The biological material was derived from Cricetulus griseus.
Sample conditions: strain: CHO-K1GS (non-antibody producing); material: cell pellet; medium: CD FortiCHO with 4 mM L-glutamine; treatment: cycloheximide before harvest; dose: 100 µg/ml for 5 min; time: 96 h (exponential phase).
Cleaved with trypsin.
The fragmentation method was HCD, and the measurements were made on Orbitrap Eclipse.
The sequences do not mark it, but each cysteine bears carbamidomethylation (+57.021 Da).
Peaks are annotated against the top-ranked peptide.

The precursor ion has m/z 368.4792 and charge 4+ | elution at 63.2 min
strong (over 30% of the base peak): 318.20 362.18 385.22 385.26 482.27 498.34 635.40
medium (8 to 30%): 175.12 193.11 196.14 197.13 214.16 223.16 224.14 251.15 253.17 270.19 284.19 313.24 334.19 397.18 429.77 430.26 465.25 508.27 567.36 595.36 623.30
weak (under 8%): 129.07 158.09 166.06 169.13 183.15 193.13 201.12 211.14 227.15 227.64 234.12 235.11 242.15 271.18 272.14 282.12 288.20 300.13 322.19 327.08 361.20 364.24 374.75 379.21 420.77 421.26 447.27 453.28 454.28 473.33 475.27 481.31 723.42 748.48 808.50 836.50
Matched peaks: [(385.26, "y3"), (385.22, "b3"), (635.40, "y5"), (498.34, "y4"), (482.27, "b4"), (318.20, "y5(2+)"), (430.26, "y7-NH3(2+)"), (175.12, "y1"), (251.15, "IH internal"), (253.17, "b2-NH3"), (193.11, "b3(2+)"), (465.25, "b4-NH3"), (223.16, "IH-CO internal"), (214.16, "LQ-CO internal"), (270.19, "b2"), (595.36, "b5"), (567.36, "a5"), (374.75, "y6(2+)"), (379.21, "QIH internal"), (183.15, "PL-CO internal"), (748.48, "y6"), (272.14, "RD internal"), (211.14, "PL internal"), (288.20, "y2"), (723.42, "b6"), (242.15, "LQ internal"), (454.28, "a4"), (271.18, "y2-NH3"), (364.24, "IHL internal"), (193.13, "y3(2+)"), (481.31, "y4-NH3"), (158.09, "y1-NH3"), (808.50, "a7"), (836.50, "b7")]
Likeliest peptide: LRDPLQIHLPLR
Estimated confidence: 0.99
Mods: none; Theoretical neutral mass: 1469.8831 Da; Mass error: +3.1 ppm; Backbone bonds with an ion: 10 of 11; Order taken from the database: L1-R2